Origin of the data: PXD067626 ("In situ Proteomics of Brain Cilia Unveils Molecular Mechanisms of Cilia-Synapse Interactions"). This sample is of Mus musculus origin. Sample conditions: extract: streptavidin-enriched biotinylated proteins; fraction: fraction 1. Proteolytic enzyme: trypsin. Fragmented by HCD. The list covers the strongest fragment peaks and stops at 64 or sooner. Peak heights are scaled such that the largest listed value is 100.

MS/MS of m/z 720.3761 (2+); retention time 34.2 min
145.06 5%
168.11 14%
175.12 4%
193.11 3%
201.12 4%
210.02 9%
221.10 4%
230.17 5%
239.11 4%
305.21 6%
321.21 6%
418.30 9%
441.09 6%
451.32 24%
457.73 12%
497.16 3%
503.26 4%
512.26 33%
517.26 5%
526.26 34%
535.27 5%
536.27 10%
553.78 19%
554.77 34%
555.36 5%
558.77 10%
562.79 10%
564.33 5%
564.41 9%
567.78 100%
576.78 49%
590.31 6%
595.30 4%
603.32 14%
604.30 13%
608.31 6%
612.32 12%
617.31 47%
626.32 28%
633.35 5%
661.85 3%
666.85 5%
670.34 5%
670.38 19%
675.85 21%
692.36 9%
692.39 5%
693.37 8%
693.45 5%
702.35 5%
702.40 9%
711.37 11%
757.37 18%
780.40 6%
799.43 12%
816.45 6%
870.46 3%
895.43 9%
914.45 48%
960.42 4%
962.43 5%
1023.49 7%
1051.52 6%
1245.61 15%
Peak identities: 201.12 -> int. TV, 221.10 -> int. HT-H2O, 239.11 -> int. HT, 305.21 -> cleaved tag, 418.30 -> b1, 457.73 -> b5(2+), 497.16 -> int. HDED, 517.26 -> b6-H2O(2+), 526.26 -> b6(2+), 555.36 -> b2, 567.78 -> b7-H2O(2+), 576.78 -> b7(2+), 617.31 -> b8-H2O(2+), 626.32 -> b8(2+), 666.85 -> b9-H2O(2+), 670.38 -> b3, 675.85 -> b9(2+), 711.37 -> precursor-H2O(2+), 799.43 -> b4, 914.45 -> b5, 1051.52 -> b6
Likeliest peptide: [TMTpro]-LHDEDHTVVA
ID confidence: 99%
Alternatives: -
PTMs: a TMTpro tag on the N-terminus
Formula: C56[13C]7H99N15[15N]2O21
Matched intensity: 52%
Protein match: Propionyl-CoA carboxylase alpha chain, mitochondrial (Pcca, Q91ZA3)
Species: Mus musculus
Termini: one end was not made by the enzyme
Order not fixed by the main ion series: none